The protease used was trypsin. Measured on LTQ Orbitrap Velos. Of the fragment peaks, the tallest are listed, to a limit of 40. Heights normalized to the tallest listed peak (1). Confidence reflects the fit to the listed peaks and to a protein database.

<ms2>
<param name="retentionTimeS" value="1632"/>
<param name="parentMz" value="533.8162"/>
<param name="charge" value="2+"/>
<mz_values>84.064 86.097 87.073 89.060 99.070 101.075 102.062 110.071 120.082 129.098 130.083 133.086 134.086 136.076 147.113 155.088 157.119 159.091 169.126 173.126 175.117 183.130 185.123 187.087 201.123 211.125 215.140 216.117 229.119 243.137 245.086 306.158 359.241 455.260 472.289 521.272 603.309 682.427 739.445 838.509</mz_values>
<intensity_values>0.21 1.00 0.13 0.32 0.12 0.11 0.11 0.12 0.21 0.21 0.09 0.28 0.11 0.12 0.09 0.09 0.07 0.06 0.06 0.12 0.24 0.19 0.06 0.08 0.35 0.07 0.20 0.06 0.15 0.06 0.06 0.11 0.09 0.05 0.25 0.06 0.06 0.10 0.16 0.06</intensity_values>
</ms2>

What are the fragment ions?
175.12 y(1) +R; 472.29 y(4) +PSL; 682.43 y(6) +PL; 739.45 y(7) +G; 838.51 y(8) +V; 229.12 b(2) +EV; 455.26 y(4)-NH3; 201.12 a(2); 86.10 imm(L/I)

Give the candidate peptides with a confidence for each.
EVVGPLPSLR
How sure: 0.99
Other candidates: none found

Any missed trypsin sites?
Zero missed sites.

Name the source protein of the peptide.
Zinc finger protein castor homolog 1 (Casz1, Q9CWL2), residues 267 to 276.